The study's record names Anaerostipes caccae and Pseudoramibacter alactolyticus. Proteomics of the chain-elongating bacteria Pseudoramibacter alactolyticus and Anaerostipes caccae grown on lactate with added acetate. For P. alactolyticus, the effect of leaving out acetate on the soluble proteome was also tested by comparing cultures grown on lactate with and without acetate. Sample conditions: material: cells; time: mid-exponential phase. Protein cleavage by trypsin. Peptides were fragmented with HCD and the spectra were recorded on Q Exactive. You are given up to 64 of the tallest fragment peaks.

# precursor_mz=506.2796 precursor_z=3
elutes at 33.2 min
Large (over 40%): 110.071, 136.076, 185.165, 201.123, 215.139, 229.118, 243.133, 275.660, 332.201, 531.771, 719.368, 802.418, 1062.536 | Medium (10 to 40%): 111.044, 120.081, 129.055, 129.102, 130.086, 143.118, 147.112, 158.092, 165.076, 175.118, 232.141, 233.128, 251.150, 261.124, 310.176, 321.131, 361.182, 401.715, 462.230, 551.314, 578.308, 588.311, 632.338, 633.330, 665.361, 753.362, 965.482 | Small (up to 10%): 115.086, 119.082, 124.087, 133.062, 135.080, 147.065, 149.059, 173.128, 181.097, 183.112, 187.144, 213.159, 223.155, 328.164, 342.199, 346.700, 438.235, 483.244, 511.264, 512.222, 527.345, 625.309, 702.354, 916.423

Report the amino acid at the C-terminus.
Residue: lysine (K).

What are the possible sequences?
IEVLPYHNLGAYK (prob. 0.99)

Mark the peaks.
m/z 215.139: a2+
m/z 243.133: b2+
m/z 531.771: y9++
m/z 1062.536: y9+
m/z 110.071: immonium H
m/z 136.076: immonium Y
m/z 802.418: y7+
m/z 185.165: internal VL-CO
m/z 201.123: internal EV-CO
m/z 229.118: internal EV
m/z 129.102: y1-H2O+
m/z 147.112: y1+
m/z 233.128: internal PY-CO
m/z 965.482: y8+
m/z 401.715: y7++
m/z 130.086: y1-NH3+
m/z 665.361: y6+
m/z 310.176: y2+
m/z 261.124: internal PY
m/z 551.314: y5+
m/z 588.311: y10++
m/z 213.159: internal VL
m/z 625.309: internal PYHNL
m/z 342.199: b3+
m/z 438.235: y4+
m/z 483.244: y8++
m/z 512.222: internal PYHN
m/z 511.264: internal LPYH

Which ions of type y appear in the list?
y1, y2, y4, y5, y6, y7, y8, y9 and y10.

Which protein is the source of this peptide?
Pyruvate formate-lyase-activating enzyme (pflA, E6MHQ7, Pseudoramibacter alactolyticus), residues 200 to 212.

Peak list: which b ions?
b2 and b3.